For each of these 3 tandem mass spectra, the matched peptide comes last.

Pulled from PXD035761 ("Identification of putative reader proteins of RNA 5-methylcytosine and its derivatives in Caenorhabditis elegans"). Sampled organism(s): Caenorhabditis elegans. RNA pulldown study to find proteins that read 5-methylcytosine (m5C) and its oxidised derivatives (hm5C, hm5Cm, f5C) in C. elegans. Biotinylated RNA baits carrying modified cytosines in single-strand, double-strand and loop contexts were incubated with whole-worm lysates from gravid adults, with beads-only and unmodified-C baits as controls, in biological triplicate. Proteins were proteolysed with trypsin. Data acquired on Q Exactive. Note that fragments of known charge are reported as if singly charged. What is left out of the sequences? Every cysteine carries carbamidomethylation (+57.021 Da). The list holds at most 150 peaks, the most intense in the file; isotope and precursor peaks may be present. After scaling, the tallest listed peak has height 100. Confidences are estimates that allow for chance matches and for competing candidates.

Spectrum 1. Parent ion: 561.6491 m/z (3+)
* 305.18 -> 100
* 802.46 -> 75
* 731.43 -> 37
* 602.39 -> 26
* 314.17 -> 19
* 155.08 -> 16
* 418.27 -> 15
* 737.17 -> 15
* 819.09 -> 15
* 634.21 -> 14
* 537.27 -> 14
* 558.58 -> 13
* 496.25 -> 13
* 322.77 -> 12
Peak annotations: 305.18 y_3+ | 418.27 y_4+ | 602.39 y_6+ | 731.43 y_7+ | 802.46 y_8+ | 155.08 b_2+ | 537.27 b_6-H2O+ | 314.17 internal IEA
Peptide call: GPSIEAVVQAEALISAK (confidence 90%)
Modifications: none
Share of listed intensity explained: 79%
Cleavages seen: 6 of 16

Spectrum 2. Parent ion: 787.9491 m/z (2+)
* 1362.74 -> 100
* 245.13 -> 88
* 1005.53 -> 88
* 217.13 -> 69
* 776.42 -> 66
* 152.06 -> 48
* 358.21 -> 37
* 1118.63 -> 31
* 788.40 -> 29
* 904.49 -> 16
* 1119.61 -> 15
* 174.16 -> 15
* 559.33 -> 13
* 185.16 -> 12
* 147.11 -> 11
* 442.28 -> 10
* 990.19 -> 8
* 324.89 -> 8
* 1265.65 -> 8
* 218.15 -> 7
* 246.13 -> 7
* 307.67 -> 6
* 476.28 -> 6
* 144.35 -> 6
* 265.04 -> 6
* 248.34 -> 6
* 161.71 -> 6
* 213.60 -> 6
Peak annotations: 476.28 y_4+ | 776.42 y_8+ | 904.49 y_9+ | 1005.53 y_10+ | 1118.63 y_11+ | 1362.74 y_13+ | 185.16 a_2+ | 217.13 internal PF-CO | 245.13 internal PF | 358.21 internal PFL | 246.13 internal PF iso1
Peptide call: IVPFLTQGSGVVTTR (confidence 90%)
Modifications: none
Share of listed intensity explained: 71%
Cleavages seen: 6 of 14

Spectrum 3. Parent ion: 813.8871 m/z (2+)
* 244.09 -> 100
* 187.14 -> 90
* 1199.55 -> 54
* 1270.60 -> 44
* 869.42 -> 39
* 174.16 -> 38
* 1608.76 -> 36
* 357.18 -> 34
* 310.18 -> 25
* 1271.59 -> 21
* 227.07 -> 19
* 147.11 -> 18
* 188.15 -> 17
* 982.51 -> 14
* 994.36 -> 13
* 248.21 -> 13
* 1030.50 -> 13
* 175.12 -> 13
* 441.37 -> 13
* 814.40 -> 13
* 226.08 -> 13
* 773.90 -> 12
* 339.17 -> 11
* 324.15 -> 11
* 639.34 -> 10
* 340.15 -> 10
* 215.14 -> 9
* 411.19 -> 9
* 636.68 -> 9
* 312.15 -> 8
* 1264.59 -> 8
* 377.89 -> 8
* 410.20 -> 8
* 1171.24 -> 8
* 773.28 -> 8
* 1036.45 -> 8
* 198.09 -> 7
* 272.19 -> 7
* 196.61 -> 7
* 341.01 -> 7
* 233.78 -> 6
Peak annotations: 147.11 y_1+ | 310.18 y_2+ | 639.34 y_5+ | 869.42 y_7+ | 982.51 y_8+ | 1199.55 y_10+ | 1270.60 y_11+ | 244.09 b_2+ | 357.18 b_3+ | 226.08 b_2-H2O+ | 227.07 b_2-NH3+ | 339.17 b_3-H2O+ | 340.15 b_3-NH3+ | 410.20 b_4-H2O+ | 411.19 b_4-NH3+ | 187.14 internal LT-CO | 215.14 internal LT | 188.15 internal LT-CO iso1
Peptide call: QDIAGCLTETEVYK (confidence 99%)
Modifications: only the fixed ones
Share of listed intensity explained: 65%
Cleavages seen: 8 of 13